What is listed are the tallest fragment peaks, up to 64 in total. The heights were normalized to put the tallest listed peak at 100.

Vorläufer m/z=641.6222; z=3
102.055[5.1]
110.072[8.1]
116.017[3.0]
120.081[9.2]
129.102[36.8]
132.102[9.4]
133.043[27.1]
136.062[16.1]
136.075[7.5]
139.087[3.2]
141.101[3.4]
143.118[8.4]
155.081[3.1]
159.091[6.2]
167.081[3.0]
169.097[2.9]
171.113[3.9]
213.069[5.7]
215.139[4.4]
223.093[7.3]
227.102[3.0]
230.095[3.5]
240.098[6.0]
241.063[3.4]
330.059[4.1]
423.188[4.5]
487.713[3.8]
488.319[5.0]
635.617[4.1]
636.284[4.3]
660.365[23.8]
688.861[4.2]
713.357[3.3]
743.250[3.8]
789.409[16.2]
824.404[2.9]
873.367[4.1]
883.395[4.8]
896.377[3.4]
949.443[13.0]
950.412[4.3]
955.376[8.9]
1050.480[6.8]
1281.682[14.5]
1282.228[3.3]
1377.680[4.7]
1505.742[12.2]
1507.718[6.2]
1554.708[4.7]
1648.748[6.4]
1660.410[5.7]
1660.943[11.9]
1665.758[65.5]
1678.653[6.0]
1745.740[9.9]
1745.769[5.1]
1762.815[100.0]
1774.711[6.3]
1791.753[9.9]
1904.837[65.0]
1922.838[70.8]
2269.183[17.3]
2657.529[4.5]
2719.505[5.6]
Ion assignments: 132.102: y1 +I, 488.319: y4 +RSI, 660.365: y6 +GD, 789.409: y7 +E, 949.443: y8 +C[Carbamidomethyl], 1050.480: y9 +T, 688.861: y12^2+ +RGL, 1505.742: y13 +E, 1665.758: y14 +C[Carbamidomethyl], 1762.815: y15 +P, 873.367: b7, 487.713: b8^2+ +T, 1678.653: b14, 1791.753: b15 +I, 896.377: b15^2+, 1648.748: y14-17, 1745.769: y15-17, 743.250: b6-17, 1774.711: b15-17, 133.043: a1, 230.095: a2, 635.617: precursor-18^3+, 1922.838: precursor, 143.118: internal-GL-28, 171.113: internal-GL, 215.139: internal-LT, 102.055: immonium E
Proposed peptide: C[Carbamidomethyl]PC[Carbamidomethyl]ERGLTC[Carbamidomethyl]EGDRSII
Conf.: 0.99
Modified residues: carbamidomethylation on C1, carbamidomethylation on C3 and carbamidomethylation on C9
Chemical formula: C75H127N25O28S3
Precursor error: +0.2 ppm
Matched intensity: 58%
Bond coverage: 11 of 15
Observed mass: 1921.845 Da
Order not fixed by the main ion series: R5-L7, G11-D12, R13-S14

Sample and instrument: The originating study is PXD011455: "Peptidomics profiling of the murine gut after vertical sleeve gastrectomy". The sample was prepared from Mus musculus. Recorded for this sample: extract: 80% acetonitrile supernatant, HLB solid phase extraction, reduced and alkylated peptides. Proteolytic digestion was not part of the sample preparation. The mass spectrometer used for acquisition was Q Exactive.